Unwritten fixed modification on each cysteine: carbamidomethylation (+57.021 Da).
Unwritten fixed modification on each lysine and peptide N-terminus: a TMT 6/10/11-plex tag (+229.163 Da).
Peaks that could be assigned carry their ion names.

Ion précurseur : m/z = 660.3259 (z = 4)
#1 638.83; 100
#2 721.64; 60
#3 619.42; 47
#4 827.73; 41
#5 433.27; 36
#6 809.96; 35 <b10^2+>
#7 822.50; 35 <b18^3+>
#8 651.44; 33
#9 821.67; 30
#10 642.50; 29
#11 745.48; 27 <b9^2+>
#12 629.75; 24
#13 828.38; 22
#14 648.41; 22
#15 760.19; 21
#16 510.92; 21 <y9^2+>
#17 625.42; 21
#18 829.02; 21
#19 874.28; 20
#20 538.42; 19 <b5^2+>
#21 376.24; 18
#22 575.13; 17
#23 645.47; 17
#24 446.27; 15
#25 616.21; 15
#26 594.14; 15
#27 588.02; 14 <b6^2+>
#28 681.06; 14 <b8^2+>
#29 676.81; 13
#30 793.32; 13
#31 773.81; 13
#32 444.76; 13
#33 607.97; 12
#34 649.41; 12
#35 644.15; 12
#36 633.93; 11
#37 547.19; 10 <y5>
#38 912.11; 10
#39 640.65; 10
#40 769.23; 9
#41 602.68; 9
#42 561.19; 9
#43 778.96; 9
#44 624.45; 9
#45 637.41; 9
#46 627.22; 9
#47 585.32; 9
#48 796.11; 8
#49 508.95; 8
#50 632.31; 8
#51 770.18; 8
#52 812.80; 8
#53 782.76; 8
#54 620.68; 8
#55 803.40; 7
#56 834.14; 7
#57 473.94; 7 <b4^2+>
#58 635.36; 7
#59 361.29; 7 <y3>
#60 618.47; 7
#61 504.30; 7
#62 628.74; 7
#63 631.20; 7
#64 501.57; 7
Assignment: TEKEEVGEEEESTRGEGER (prob. 99%)
Elemental formula: C101[13C]8H178N28[15N]2O45
Error: -1.0 ppm
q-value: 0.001
Source protein: Ubiquitin carboxyl-terminal hydrolase 35 (USP35, Q9P2H5)
Protein positions: 688-706
Taxon: Homo sapiens
Neutral mass: 2637.274 Da
Order taken from the database: T1-E4, G7-E8, E11-R14, G15-E16, G17-E18

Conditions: Species of origin: Homo sapiens. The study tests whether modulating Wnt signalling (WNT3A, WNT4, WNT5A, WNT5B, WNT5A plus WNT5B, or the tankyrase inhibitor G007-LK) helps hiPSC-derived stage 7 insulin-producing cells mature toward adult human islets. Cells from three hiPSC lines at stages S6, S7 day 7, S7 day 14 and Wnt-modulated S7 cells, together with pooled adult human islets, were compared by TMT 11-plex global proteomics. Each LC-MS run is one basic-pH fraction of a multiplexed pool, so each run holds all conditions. The digestion used trypsin. Mass spectrometer Orbitrap Fusion, fragmentation CID. Expect fragment mass errors of up to 0.5 m/z.